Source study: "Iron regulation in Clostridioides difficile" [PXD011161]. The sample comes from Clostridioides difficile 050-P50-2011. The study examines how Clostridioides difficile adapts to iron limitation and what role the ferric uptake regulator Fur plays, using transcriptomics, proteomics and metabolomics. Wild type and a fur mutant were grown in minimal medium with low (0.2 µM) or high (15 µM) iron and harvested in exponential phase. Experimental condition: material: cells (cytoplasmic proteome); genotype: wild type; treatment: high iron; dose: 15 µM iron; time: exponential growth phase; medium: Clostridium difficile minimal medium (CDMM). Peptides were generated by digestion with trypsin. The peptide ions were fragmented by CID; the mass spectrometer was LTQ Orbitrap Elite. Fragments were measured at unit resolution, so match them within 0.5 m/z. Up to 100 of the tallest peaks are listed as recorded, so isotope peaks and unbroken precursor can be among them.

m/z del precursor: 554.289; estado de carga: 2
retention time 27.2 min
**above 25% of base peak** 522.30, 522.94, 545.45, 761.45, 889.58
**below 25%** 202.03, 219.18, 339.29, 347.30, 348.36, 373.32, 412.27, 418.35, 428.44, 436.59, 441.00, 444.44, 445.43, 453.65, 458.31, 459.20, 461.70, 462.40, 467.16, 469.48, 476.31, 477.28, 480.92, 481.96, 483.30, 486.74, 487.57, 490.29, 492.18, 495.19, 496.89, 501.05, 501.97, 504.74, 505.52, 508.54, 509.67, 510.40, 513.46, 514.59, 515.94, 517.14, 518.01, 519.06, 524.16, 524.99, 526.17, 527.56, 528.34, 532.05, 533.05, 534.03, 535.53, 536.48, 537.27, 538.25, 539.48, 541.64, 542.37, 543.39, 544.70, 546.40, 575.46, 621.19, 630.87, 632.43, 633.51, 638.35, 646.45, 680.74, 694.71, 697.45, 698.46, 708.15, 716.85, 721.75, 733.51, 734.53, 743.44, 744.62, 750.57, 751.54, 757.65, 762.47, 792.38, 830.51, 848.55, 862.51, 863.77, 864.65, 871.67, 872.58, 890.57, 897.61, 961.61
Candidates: {"AM(ox)KEGLDSLK": "99%"}
PTMs: oxidation on M2
Formula: C46H82N12O17S
Residues the ladder does not order: D7-L9
Matched peaks: b2 = 219.18; b3 or y3 = 347.30; y8 2+ = 445.43; b4-H2O = 458.31; y4 = 462.40; b4 = 476.31; y9 2+ = 519.06; precursor-H2O 2+ = 545.45; y5 = 575.46; y6 = 632.43; y6 M+1 = 633.51; b6 = 646.45; y7 = 761.45; y7 M+1 = 762.47; y8-H2O = 871.67; y8 = 889.58; y8 M+1 = 890.57; b9 = 961.61